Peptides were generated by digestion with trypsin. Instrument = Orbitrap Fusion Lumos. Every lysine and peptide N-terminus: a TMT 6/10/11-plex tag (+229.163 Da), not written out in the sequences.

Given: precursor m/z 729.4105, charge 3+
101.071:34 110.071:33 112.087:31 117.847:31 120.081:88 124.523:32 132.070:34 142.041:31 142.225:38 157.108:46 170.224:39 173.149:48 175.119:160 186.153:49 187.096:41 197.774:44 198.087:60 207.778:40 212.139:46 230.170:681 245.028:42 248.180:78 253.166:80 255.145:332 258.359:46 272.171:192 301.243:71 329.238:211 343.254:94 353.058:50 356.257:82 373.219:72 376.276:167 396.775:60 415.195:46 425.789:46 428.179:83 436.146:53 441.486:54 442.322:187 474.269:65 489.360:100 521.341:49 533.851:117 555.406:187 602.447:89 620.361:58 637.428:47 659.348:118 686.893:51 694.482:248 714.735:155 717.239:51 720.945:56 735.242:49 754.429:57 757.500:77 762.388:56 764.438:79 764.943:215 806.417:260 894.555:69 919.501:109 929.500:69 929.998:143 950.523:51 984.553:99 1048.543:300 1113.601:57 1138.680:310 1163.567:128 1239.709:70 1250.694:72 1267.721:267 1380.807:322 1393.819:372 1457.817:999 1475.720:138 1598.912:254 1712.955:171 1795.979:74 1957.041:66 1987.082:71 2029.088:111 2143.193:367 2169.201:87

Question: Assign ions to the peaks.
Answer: 175.119 -> y_1 +R, 272.171 -> y_2 +P, 373.219 -> y_3 +T, 474.269 -> y_4 +T, 659.348 -> y_6 +AN, 806.417 -> y_7 +F, 919.501 -> y_8 +I, 1048.543 -> y_9 +E, 1163.567 -> y_10 +D, 1475.720 -> y_13 +PSQ, 929.500 -> y_16++ +LIR, 329.238 -> b_1 +V, 442.322 -> b_2 +L, 555.406 -> b_3 +I, 356.257 -> b_4++ +R, 1138.680 -> b_8, 1267.721 -> b_9 +E, 1380.807 -> b_10 +I, 764.438 -> b_11++ +F, 1598.912 -> b_12 +A, 1712.955 -> b_13 +N, 157.108 -> y_1-H2O, 255.145 -> y_2-NH3, 694.482 -> b_4-NH3, 1250.694 -> b_9-NH3, 1795.979 -> b_14-H2O, 301.243 -> a_1, 428.179 -> int. PSQD, 101.071 -> immonium Q, 112.087 -> immonium R-NH3, 120.081 -> immonium F, 230.170 -> whole tag, 929.998 -> y_16++ M+1

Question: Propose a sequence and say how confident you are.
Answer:
  VLIRPSQDEIFANTTPR - 99%

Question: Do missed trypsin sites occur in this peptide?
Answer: There are none.

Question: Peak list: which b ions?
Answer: b1, b2, b3, b4, b8, b9, b10, b11, b12 and b13.

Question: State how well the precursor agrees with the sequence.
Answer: Computed m/z 729.4092, giving +1.8 ppm error.

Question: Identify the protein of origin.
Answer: Nuclear pore complex protein (NUP107, A0A8C0N2K5), residues 32 to 48 (other genes whose proteins hold it: 1).